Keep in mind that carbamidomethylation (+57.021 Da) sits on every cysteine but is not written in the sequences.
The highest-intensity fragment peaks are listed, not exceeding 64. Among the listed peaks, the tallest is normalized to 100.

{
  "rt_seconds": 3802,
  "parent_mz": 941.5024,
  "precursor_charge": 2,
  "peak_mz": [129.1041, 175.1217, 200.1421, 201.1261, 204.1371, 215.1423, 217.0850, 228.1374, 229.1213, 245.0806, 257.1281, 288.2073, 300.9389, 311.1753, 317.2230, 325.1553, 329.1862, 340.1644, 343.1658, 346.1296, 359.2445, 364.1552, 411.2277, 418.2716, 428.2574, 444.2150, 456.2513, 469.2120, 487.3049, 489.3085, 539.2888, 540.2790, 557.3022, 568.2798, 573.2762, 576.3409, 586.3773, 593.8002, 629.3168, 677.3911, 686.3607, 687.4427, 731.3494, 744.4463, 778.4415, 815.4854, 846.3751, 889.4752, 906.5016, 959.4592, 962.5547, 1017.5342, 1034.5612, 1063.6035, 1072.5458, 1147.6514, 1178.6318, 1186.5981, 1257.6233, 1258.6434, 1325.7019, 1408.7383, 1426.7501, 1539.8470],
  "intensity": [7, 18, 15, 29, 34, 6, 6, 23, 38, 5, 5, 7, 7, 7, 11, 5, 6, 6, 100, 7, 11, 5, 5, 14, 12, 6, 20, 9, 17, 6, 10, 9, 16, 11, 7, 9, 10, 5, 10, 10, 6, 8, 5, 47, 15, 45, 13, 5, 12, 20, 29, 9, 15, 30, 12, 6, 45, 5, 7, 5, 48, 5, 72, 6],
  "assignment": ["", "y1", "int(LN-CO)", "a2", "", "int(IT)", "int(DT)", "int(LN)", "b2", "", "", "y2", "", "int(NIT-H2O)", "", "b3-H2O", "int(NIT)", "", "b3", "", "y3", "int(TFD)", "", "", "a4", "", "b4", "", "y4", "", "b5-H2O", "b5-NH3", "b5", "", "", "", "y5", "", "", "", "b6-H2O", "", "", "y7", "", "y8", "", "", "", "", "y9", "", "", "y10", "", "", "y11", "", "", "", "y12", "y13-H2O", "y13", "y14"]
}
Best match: DLNITFDTFAGTVQAIR
ID confidence: 99%
Modifications: none; Theoretical neutral mass: 1880.9632 Da; Mass error: +14.3 ppm; Intensity explained: 69%; Backbone bonds with an ion: 14 of 16; Residues whose order the peaks leave open: D1-L2, G11-T12
Probable second peptide in the scan: TTHEVYDILNAATDEIQQTTSATIGK (3+, m/z 940.81): y2 204.14, y3 317.22, b3 340.16, y4 418.27, b4 469.21, y5 489.31, b5 568.28, y6 576.34, y7 677.39, b6 731.35, y8 778.44, b7 846.38, y9 906.50, b8 959.46, y10 1034.56, b9 1072.55, y11 1147.65, b11 1257.62

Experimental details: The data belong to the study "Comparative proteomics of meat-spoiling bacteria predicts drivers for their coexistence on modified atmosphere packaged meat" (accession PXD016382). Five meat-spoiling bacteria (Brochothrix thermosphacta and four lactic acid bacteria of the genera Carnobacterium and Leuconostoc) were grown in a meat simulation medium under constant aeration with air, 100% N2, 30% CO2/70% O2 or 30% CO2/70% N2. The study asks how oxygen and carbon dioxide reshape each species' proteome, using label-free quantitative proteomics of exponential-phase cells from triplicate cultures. Conditions of this sample: material: bacterial cells; medium: meat simulation medium; time: exponential growth phase. The enzyme used for digestion was trypsin. For these measurements the instrument was Q Exactive HF-X and fragmentation was done by HCD.